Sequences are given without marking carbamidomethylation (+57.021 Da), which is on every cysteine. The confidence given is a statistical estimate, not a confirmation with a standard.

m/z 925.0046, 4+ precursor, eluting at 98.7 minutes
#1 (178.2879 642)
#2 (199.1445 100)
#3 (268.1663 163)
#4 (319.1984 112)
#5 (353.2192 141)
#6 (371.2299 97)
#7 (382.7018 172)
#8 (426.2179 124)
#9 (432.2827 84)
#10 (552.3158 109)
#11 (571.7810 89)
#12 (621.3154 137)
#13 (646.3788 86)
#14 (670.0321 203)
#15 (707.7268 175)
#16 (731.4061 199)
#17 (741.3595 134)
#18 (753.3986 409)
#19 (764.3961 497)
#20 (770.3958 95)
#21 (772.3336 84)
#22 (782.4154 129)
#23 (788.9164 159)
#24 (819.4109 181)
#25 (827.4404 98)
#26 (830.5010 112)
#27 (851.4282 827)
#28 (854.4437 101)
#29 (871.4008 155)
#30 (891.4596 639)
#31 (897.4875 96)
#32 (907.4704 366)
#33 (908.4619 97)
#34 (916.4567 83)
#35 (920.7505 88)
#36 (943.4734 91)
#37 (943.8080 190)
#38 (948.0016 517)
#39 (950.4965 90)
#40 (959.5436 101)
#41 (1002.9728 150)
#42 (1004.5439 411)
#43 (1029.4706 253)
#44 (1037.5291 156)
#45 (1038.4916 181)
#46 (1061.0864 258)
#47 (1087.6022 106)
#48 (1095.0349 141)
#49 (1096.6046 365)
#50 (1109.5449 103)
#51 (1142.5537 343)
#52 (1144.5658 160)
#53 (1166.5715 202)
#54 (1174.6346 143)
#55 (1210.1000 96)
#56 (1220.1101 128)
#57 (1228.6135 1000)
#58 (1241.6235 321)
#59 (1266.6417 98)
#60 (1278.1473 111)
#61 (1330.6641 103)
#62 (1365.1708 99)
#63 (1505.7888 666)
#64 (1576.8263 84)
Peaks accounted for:
1096.6046	y20++
731.4061	y20+++
907.4704	b8
1505.7888	b13
753.3986	b13++
1144.5658	b20++
1278.1473	b23++
1087.6022	y20-H2O++
920.7505	precursor-NH3++++
Candidate: [-17.0265]-QSPLALWQAHYVKDKLMASHPGLVVELVPMVTR
How sure: low
Observed mass: 3695.989 Da

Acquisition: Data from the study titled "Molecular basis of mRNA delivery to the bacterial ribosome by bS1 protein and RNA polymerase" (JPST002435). The sample was taken from Escherichia coli. Conditions of this sample: fraction: peptide SEC fraction 5. Cleaved with trypsin. Instrument: Orbitrap Fusion Lumos, HCD.